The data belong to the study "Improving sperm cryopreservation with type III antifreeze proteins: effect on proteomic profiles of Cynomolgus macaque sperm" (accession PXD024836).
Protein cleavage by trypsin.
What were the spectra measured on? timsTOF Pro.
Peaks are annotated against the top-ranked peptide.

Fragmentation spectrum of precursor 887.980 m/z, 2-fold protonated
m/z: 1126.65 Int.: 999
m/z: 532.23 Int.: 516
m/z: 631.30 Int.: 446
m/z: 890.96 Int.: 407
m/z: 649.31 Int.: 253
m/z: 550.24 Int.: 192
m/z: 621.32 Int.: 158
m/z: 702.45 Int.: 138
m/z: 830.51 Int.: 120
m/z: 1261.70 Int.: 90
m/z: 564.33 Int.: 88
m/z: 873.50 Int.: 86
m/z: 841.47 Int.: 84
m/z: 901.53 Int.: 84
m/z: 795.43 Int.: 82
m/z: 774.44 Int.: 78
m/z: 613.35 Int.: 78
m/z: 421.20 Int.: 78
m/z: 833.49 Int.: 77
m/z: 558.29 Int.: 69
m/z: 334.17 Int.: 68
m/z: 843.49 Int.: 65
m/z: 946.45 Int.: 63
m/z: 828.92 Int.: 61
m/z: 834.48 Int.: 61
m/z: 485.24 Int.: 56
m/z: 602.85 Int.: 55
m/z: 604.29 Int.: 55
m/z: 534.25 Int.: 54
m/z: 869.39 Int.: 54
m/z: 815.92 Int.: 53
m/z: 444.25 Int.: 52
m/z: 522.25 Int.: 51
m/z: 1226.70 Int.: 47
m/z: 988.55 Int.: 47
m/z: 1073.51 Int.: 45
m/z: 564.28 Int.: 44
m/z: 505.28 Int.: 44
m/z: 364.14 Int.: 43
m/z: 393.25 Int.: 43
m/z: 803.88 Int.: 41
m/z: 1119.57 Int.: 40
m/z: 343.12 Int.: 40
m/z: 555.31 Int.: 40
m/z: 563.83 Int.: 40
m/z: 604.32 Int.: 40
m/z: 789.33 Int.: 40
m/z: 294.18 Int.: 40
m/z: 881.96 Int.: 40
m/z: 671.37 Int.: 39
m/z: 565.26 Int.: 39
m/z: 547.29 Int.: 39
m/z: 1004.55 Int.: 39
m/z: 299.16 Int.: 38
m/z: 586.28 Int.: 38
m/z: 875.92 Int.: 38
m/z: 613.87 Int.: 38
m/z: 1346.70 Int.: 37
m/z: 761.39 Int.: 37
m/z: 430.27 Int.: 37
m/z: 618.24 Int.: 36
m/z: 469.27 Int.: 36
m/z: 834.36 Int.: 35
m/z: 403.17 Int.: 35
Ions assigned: 1126.65 (y10), 532.23 (b5-H2O), 631.30 (b6-H2O), 649.31 (b6), 550.24 (b5), 621.32 (a6), 702.45 (y6), 830.51 (y7), 901.53 (y8), 613.35 (y11 2+), 421.20 (b4), 334.17 (b3), 522.25 (a5), 1073.51 (b10), 364.14 (internal FSE), 393.25 (y3), 555.31 (y10-NH3 2+), 563.83 (y10 2+), 294.18 (y2)
Match: SVFSEVPQAQPVLVFK
Estimated confidence: 99%
Close rivals: none
Modified residues: none; Chemical formula: C84H131N19O23; Theoretical neutral mass: 1773.9665 Da; Bond coverage: 9 of 15; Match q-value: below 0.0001; Precursor neutral mass: 1773.945 Da; Termini: one end was not made by the enzyme